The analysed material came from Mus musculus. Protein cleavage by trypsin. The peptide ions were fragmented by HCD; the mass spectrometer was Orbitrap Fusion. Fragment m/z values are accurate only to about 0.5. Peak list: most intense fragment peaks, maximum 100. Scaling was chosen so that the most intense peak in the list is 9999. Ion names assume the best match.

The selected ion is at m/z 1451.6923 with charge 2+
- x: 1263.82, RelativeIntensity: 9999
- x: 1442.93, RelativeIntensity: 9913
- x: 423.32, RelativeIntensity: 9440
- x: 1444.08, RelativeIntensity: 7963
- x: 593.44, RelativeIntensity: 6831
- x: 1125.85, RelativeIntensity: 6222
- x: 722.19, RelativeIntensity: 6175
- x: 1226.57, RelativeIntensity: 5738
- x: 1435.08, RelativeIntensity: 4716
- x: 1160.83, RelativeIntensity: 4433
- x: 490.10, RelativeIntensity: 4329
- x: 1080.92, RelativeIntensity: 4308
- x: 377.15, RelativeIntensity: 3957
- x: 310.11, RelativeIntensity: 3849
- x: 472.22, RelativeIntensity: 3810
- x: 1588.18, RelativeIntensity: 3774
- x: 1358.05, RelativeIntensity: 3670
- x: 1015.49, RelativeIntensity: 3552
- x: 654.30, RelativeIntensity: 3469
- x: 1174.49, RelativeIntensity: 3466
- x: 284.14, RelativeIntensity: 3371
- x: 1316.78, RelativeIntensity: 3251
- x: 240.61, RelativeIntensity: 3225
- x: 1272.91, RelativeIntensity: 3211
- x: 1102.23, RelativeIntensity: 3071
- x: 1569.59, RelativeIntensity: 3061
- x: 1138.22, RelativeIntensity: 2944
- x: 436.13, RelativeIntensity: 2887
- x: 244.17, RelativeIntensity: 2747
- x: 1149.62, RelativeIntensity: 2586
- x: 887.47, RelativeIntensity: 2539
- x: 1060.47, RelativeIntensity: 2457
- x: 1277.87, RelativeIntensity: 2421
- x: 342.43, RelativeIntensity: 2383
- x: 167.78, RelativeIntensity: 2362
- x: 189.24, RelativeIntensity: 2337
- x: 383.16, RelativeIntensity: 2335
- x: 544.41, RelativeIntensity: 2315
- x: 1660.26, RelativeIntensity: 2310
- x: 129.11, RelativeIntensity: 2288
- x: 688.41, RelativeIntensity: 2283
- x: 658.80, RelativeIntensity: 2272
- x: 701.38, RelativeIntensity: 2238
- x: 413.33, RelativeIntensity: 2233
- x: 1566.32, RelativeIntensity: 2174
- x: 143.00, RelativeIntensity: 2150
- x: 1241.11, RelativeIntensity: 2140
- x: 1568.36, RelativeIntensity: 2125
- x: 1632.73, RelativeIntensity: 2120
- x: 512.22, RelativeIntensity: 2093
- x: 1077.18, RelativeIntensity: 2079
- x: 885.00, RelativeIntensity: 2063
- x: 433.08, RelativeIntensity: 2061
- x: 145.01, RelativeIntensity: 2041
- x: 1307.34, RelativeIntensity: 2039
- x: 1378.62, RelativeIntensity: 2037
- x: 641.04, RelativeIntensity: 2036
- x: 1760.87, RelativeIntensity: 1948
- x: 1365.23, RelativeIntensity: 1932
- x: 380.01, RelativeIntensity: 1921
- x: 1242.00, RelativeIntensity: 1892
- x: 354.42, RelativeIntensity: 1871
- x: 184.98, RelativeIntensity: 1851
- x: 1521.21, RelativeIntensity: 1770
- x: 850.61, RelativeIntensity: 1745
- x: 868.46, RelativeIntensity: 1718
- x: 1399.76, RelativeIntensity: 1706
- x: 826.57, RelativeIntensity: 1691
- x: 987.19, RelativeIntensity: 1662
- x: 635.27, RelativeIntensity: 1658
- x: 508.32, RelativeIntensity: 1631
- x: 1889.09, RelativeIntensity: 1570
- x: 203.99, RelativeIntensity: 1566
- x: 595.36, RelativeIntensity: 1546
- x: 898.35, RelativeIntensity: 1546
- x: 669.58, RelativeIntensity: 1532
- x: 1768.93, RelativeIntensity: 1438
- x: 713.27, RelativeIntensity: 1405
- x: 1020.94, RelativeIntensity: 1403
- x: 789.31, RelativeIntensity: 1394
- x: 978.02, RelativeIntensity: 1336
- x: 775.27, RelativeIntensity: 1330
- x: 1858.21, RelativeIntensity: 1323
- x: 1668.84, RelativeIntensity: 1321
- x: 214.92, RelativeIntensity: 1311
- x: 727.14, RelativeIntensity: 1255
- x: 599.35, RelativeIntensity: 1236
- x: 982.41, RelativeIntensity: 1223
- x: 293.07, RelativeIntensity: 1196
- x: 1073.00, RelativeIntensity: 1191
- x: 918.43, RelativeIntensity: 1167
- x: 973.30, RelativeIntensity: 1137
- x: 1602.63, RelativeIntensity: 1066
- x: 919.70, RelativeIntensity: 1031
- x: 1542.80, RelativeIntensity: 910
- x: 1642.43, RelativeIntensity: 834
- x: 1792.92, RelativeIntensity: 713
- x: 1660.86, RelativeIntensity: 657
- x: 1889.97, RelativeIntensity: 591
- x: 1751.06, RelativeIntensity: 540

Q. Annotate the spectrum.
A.
| m/z | ion |
|---|---|
| 129.11 | y1-18 |
| 189.24 | b2 |
| 293.07 | y2-17 |
| 310.11 | y2 |
| 377.15 | b4 |
| 423.32 | y3 |
| 472.22 | b5-18 |
| 490.10 | b5 |
| 593.44 | y5 |
| 635.27 | b6-18 |
| 722.19 | y6 or b7-18 |
| 868.46 | b8 |
| 1015.49 | b9 |
| 1125.85 | y19(2+) |
| 1226.57 | b11-18 |
| 1263.82 | y21(2+) |
| 1358.05 | y23(2+) |
| 1442.93 | prec-18(2+) |
| 1660.86 | b15 |

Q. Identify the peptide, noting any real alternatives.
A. STSTLYSQFQTAESENRSYEGILYK (prob. 99%)

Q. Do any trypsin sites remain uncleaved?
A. After R17; 1 in total.

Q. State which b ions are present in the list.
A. b2, b4, b5, b8, b9 and b15.

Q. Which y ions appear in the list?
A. y2, y3, y5, y19, y21 and y23.